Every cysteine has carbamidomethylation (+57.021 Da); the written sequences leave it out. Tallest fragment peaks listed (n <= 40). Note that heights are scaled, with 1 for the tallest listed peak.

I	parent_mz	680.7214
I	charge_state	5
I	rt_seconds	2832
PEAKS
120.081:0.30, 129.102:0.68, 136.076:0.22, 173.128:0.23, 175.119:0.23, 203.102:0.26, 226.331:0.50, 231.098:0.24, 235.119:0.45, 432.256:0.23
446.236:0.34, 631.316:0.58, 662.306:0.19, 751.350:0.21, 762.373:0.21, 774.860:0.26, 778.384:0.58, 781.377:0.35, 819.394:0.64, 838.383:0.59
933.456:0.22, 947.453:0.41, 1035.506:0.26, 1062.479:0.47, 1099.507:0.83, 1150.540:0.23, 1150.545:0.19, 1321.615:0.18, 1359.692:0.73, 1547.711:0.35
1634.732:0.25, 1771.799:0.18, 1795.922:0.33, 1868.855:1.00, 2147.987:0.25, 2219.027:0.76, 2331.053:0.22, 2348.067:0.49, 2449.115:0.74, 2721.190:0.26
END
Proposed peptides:
1. APHWTSASLTEAAAHPHSPEMKDQGGSGEGLSR (confidence 0.99)
PTMs: none
Chemical formula: C143H219N45O50S
Backbone bonds with an ion: 17 of 32
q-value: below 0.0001
Protein match: Microtubule-associated protein 2 (Map2, P15146)
Location: 11-43
Stretches of unproven order: A1-A7, A13-H15, P19-E20, M21-K22, G26-E29, G30-S32
Annotated peaks:
175.12: y1
432.26: y4
762.37: y8
819.39: y9
947.45: y10
1062.48: y11
1321.62: y13
1547.71: y15
1634.73: y16
1771.80: y17
1868.86: y18
2147.99: y21
2219.03: y22
2348.07: y23
2449.12: y24
751.35: b7
838.38: b8
2331.05: y23-NH3
662.31: b6-H2O
933.46: b9-H2O
203.10: int. TE-CO
231.10: int. TE
235.12: int. PH

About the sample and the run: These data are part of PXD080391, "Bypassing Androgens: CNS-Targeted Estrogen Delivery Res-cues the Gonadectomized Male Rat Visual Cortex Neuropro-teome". The material is from Rattus norvegicus. Experimental condition: strain: Brown Norway; material: visual cortex. enzyme=trypsin. Mass spectrometer: Orbitrap Exploris 480.